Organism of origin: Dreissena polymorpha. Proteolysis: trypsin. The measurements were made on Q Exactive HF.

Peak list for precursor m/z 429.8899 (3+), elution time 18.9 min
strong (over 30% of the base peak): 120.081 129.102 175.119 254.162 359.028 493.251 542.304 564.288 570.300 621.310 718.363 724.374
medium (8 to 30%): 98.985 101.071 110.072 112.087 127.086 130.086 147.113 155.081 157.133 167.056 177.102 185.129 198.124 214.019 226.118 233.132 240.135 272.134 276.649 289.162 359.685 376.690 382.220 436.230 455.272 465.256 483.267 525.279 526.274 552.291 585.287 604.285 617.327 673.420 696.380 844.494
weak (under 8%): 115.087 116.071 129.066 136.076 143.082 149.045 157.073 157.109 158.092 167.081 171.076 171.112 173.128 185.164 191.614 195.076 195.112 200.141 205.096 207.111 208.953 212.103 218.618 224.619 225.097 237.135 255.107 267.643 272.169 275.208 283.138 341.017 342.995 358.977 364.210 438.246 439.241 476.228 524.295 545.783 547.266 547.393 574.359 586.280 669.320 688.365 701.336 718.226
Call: RPQTSPGAGFNR (confidence 99%)
Mods: none
Monoisotopic mass: 1286.6480 Da
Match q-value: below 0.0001
Precursor neutral mass: 1286.648 Da
Order not fixed by the main ion series: R1-P2
Interpreted peaks:
- 101.071: Q immonium
- 112.087: R-NH3 immonium
- 120.081: F immonium
- 127.086: internal PG-CO
- 129.066: internal GA
- 155.081: internal PG
- 157.109: y(1)-H2O
- 158.092: y(1)-NH3
- 175.119: y(1)
- 177.102: internal GF-CO
- 191.614: b(3)(2+)
- 198.124: internal PQ-CO
- 205.096: internal GF
- 218.618: y(3)(2+)
- 226.118: internal PQ
- 233.132: b(4)-H2O(2+)
- 237.135: b(2)-NH3
- 254.162: b(2)
- 272.134: y(2)-NH3
- 276.649: b(5)-H2O(2+)
- 283.138: internal PGAG
- 289.162: y(2)
- 359.685: y(7)(2+)
- 364.210: b(3)-H2O
- 382.220: b(3)
- 436.230: y(3)
- 455.272: a(4)
- 465.256: b(4)-H2O
- 476.228: y(4)-NH3
- 483.267: b(4)
- 493.251: y(4)
- 542.304: a(5)
- 547.266: y(5)-NH3
- 552.291: b(5)-H2O
- 564.288: y(5)
- 570.300: b(5)
- 604.285: y(6)-NH3
- 621.310: y(6)
- 696.380: a(7)
- 701.336: y(7)-NH3
- 718.363: y(7)
- 724.374: b(7)